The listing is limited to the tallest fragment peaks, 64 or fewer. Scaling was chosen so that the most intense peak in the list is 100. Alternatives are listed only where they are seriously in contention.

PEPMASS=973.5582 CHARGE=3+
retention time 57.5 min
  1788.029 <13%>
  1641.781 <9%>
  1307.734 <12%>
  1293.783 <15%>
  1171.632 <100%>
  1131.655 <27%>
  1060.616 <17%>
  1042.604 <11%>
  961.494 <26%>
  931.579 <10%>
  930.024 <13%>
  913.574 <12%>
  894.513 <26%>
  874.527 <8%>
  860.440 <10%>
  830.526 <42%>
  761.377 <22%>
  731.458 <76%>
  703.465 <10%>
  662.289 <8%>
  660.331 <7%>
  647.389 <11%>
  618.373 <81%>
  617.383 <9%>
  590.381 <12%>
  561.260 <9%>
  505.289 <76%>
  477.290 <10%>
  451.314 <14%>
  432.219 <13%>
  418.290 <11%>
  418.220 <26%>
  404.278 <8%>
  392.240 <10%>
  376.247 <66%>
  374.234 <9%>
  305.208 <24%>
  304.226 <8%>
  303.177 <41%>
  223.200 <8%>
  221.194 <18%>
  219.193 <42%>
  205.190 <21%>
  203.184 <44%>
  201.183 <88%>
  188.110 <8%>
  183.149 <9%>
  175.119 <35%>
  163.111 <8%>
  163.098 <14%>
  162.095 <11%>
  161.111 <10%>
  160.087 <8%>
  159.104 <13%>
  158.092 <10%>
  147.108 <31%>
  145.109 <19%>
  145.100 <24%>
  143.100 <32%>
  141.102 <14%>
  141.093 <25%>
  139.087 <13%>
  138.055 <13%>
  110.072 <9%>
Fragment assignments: 175.119 is y1 | 303.177 is y2 | 432.219 is y3 | 561.260 is y4 | 660.331 is y5 | 761.377 is y6 | 860.440 is y7 | 961.494 is y8 | 1171.632 is y10 | 1788.029 is y13 | 894.513 is y13²⁺ | 930.024 is y14²⁺ | 376.247 is b1 | 505.289 is b2 | 618.373 is b3 | 731.458 is b4 | 830.526 is b5 | 931.579 is b6 | 1060.616 is b7 | 1131.655 is b8 | 874.527 is b11²⁺ | 158.092 is y1-NH3 | 913.574 is b6-H2O | 1042.604 is b7-H2O | 477.290 is a2 | 590.381 is a3 | 703.465 is a4
Matches:
- [iTRAQ8plex]-AELLVTEAPSK[iTRAQ8plex]PITVTVEEQR - 99%
Calculated monoisotopic mass: 2917.6586 Da | Precursor mass error: -2.0 ppm | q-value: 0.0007 | Order not fixed by the main ion series: P9-K11, P12-I13

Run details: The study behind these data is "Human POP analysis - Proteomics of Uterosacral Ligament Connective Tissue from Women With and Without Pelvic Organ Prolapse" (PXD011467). The analysed material came from Homo sapiens. Sample details: material: uterosacral ligament connective tissue. enzyme=trypsin. Instrument = Q Exactive.